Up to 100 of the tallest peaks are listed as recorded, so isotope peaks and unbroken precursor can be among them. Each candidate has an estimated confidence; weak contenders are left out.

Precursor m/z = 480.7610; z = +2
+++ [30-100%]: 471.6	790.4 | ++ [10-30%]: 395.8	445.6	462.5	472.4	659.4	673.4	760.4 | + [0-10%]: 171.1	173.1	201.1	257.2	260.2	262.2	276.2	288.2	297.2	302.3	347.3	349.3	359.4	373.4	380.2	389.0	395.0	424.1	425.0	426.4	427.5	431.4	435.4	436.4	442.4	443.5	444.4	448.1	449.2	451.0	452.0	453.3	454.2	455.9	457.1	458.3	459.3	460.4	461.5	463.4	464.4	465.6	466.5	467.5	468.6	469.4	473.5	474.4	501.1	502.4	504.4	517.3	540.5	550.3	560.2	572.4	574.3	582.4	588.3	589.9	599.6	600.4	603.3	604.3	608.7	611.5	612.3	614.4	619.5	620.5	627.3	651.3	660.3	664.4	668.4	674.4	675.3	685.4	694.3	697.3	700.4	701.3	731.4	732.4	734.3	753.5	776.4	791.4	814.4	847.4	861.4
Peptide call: VAMAQLAEK (99%)
PTMs: none | Molecular formula: C41H73N11O13S | Matched intensity: 36% | Backbone bonds with an ion: 7 of 8 | Observed mass: 959.507 Da
Explained peaks: 276.2: y2+, 588.3: y5+, 659.4: y6+, 790.4: y7+, 395.8: y7++, 861.4: y8+, 171.1: b2+, 302.3: b3+, 614.4: b6+, 685.4: b7+, 814.4: b8+, 471.6: prec-H2O++, 660.3: y6+ M+1, 791.4: y7+ M+1

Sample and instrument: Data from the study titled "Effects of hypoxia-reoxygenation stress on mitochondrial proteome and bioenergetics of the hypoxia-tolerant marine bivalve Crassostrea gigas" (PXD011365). Derived from Magallana gigas. Sample details: material: gill mitochondria; extract: phosphoprotein-enriched mitochondrial proteins. Proteolysis: trypsin. Fragment tolerance: 0.5 m/z.